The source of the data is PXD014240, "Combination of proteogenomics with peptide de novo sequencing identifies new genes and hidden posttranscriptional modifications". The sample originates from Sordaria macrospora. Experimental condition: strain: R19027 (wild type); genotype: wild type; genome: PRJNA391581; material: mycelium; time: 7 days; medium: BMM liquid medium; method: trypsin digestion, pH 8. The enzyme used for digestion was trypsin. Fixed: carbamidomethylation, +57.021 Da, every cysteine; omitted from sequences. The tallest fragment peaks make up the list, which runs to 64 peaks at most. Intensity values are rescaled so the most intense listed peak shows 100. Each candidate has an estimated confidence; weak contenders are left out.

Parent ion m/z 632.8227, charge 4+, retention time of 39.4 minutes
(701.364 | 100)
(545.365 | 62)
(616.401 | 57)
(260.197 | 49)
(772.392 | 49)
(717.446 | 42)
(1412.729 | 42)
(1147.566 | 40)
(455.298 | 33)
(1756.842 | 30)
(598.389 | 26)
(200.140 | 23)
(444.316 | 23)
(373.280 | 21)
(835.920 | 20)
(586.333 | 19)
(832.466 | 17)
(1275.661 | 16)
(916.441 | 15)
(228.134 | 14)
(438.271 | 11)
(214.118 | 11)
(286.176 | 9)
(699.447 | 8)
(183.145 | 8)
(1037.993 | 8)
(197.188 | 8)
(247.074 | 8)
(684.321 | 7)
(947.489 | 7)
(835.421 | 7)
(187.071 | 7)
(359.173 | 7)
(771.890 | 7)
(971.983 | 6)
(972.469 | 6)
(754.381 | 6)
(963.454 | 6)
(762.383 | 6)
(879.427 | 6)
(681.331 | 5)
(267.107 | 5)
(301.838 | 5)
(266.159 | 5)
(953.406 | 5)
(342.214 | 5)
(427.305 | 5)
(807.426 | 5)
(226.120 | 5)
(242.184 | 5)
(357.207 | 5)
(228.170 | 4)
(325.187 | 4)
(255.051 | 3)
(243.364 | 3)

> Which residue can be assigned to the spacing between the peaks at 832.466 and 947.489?
Gap of 115.023 observed, consistent with residue mass 115.027 for aspartate (D).

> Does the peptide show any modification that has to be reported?
None.

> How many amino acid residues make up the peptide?
It has 24 residues.

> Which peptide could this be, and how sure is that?
KVNLMDASGAEHKAEDDTATAILK (secure, 99%)

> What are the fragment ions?
b6 701.364; y5 545.365; y6 616.401; y2 260.197; b7 772.392; y7 717.446; y13 1412.729; y11 1147.566; b4 455.298; y17 1756.842; y6-H2O 598.389; internal KA 200.140; y4 444.316; y3 373.280; b5 586.333; y8 832.466; y12 1275.661; b9 916.441; internal NL 228.134; b4-NH3 438.271; internal VN 214.118; internal TAI 286.176; y7-H2O 699.447; internal MD 247.074; y9 947.489; y16 2+ 835.421; internal DA 187.071; internal NLM 359.173; y19 2+ 971.983; b7-H2O 754.381; y19-NH3 2+ 963.454; y14-H2O 2+ 762.383; internal EH 267.107; internal HK 266.159; b3 342.214; y2-H2O 242.184; b2 228.170; b3-NH3 325.187

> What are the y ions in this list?
y2, y3, y4, y5, y6, y7, y8, y9, y11, y12, y13, y16, y17 and y19.

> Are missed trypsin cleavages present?
No cut occurred after K1 and K13, so the count is 2.

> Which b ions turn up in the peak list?
b2, b3, b4, b5, b6, b7 and b9.